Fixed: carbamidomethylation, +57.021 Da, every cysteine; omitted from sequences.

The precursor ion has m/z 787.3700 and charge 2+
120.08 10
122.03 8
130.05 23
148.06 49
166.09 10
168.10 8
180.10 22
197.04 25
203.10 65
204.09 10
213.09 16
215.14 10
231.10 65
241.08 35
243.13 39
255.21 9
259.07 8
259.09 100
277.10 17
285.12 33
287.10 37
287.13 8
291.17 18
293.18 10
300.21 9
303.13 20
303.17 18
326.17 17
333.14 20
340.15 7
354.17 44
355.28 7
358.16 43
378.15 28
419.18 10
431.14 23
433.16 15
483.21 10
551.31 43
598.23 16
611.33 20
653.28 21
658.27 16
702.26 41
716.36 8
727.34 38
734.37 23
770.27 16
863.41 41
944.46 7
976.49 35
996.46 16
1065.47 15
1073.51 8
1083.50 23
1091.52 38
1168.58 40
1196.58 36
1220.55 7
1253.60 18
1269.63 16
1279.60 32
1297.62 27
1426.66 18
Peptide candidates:
- [Gln->pyro-Glu]-QELEDLERSLTEE (very likely, 90%)
Modified residues: cyclisation to pyroglutamate on the N-terminus
Calculated mass: 1572.7155 Da
Protein match: Dickkopf-related protein 3 (DKK3, Q9UBP4)
Location: 319-331
Organism: Homo sapiens
Measured neutral mass: 1572.725 Da
Stretches of unproven order: Q1-E2
Fragment ions: 148.06 = y(1) | 277.10 = y(2) | 378.15 = y(3) | 734.37 = y(6) | 863.41 = y(7) | 976.49 = y(8) | 1091.52 = y(9) | 1220.55 = y(10) | 241.08 = b(2) | 354.17 = b(3) | 483.21 = b(4) | 598.23 = b(5) | 996.46 = b(8) | 1083.50 = b(9) | 1196.58 = b(10) | 1297.62 = b(11) | 1426.66 = b(12) | 130.05 = y(1)-H2O | 259.09 = y(2)-H2O | 716.36 = y(6)-H2O | 1073.51 = y(9)-H2O | 1065.47 = b(9)-H2O | 1279.60 = b(11)-H2O | 213.09 = a(2) | 326.17 = a(3) | 1168.58 = a(10) | 1269.63 = a(11) | 203.10 = int(TE-CO) | 215.14 = int(LT) | 231.10 = int(TE) | 243.13 = int(EL) | 340.15 = int(LED-H2O) | 358.16 = int(LED)

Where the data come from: Species sampled: Homo sapiens. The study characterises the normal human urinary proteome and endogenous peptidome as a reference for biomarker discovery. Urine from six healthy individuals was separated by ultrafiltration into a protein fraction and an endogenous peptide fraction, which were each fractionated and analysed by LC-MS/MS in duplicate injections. Sample details: material: urine; clinical group: healthy; extract: endogenous peptide fraction (ultrafiltrate); fraction: fraction 3-5; method: LC-MS/MS, Q Exactive. Fragmentation by HCD.